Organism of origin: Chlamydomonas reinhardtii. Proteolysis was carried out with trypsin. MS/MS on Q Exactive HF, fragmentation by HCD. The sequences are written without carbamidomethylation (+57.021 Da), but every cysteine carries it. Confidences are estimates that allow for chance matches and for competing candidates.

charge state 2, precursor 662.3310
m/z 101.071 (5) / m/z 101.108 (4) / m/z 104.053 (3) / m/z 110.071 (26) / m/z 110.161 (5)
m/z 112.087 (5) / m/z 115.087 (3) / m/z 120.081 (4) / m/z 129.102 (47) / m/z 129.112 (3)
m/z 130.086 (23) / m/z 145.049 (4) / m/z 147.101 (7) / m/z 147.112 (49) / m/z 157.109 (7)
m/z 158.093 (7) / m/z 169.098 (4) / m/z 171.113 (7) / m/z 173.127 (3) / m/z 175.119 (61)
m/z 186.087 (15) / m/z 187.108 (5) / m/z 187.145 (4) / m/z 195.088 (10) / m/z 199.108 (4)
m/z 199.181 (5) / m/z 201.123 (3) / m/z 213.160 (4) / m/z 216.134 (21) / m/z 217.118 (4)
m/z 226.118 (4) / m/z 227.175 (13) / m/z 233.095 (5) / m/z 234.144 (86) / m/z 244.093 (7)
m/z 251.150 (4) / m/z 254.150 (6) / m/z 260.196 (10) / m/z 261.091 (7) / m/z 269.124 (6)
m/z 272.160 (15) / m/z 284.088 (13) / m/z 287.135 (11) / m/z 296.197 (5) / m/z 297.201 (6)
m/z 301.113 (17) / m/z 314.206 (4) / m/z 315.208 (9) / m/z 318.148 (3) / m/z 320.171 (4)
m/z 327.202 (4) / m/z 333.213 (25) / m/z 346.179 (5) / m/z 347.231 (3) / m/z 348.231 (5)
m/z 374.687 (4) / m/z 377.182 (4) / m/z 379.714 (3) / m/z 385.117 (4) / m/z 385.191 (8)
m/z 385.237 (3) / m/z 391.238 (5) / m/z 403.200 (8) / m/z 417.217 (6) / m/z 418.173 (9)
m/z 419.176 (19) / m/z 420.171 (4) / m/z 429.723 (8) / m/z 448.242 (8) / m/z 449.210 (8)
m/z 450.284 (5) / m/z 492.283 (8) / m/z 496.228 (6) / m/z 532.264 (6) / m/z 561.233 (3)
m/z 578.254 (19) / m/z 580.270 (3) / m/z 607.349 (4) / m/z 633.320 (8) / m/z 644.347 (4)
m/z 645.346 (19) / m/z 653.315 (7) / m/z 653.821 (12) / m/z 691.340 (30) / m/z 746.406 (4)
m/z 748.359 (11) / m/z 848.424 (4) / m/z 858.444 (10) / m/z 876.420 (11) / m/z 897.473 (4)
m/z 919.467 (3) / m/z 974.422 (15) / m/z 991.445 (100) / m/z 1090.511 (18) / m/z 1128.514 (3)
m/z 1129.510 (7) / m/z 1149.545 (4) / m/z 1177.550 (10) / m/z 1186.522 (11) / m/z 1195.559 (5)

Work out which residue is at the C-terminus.
Lysine, i.e. K.

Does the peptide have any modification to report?
No.

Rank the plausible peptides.
#1 RYEEIGQDVSK: 99%

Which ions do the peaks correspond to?
101.07 (imm. Q); 101.11 (imm. K); 112.09 (imm. R-NH3); 129.10 (y1-H2O); 129.11 (a1); 130.09 (y1-NH3); 147.11 (y1); 158.09 (internal GQ-CO); 169.10 (internal VS-H2O); 171.11 (internal IG); 186.09 (internal GQ); 187.11 (internal VS); 216.13 (y2-H2O); 217.12 (y2-NH3); 234.14 (y2); 244.09 (internal QD); 301.11 (internal GQD); 320.17 (b2); 333.21 (y3); 346.18 (b5++); 374.69 (b6++); 448.24 (y4); 449.21 (b3); 496.23 (b8++); 561.23 (b4-NH3); 578.25 (b4); 580.27 (b10-H2O++); 633.32 (y6); 653.32 (precursor-H2O++); 653.82 (precursor-NH3++); 691.34 (b5); 746.41 (y7); 748.36 (b6); 848.42 (a7); 876.42 (b7); 974.42 (b8-NH3); 991.45 (b8); 1090.51 (b9); 1149.55 (y10-H2O); 1177.55 (b10)